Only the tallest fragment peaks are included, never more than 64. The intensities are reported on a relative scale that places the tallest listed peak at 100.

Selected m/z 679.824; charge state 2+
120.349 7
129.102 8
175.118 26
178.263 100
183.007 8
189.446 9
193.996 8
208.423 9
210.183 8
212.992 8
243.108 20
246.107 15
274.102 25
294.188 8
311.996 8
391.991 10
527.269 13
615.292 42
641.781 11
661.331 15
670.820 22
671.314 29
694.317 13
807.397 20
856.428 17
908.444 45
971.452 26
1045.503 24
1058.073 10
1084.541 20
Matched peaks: 175.118 [y1]; 694.317 [y5]; 807.397 [y6]; 908.444 [y7]; 1045.503 [y8]; 243.108 [b2]; 670.820 [precursor-H2O 2+]; 671.314 [precursor-NH3 2+]
Best hit: NQAHTLEDFQR
Reliability: very strong, 99%
Modifications: none | Chemical formula: C57H87N19O20 | Calculated monoisotopic mass: 1357.6375 Da | Matched intensity: 34% | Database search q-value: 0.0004 | From protein: 3-hydroxyacyl-CoA dehydrogenase type-2 (HSD17B10, A0A096NBK4)

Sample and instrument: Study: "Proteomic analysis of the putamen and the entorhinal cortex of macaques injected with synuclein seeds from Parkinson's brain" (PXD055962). Sample details: organism: Papio (baboon). The protease used was trypsin. Spectra from Orbitrap Fusion Lumos, fragmentation method HCD.